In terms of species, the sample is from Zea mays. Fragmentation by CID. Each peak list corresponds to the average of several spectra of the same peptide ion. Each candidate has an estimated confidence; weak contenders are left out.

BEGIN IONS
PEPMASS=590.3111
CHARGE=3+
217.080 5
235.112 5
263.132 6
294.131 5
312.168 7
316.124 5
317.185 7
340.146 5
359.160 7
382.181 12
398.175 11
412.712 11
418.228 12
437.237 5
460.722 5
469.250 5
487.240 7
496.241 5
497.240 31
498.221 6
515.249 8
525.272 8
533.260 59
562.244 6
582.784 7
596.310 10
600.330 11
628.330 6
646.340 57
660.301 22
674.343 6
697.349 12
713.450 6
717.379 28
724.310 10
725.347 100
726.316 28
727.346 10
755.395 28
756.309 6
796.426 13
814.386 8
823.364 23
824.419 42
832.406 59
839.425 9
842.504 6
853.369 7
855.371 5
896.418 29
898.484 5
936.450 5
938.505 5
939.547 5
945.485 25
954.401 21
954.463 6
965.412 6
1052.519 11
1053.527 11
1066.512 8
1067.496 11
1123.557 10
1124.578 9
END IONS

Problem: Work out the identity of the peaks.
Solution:
  217.080 int. DT
  317.185 y3
  412.712 b8²⁺
  418.228 y4
  469.250 b9²⁺
  515.249 y5-H2O
  525.272 b5
  533.260 y5
  596.310 b6
  628.330 y6-H2O
  646.340 y6
  697.349 a7
  717.379 y7
  725.347 b7
  796.426 a8
  814.386 y8-H2O
  824.419 b8
  832.406 y8
  945.485 y9
  1052.519 b10
  1053.527 b10+i
  1123.557 b11
  1124.578 b11+i

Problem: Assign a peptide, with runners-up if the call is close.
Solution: GVRPDAEVLDAIDTAAR (99%)

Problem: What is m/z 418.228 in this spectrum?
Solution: The peak at m/z 418.228 comes from y4, that is, the last 4 residues (TAAR), charge 1+.

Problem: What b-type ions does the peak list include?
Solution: b5, b6, b7, b8, b9, b10 and b11.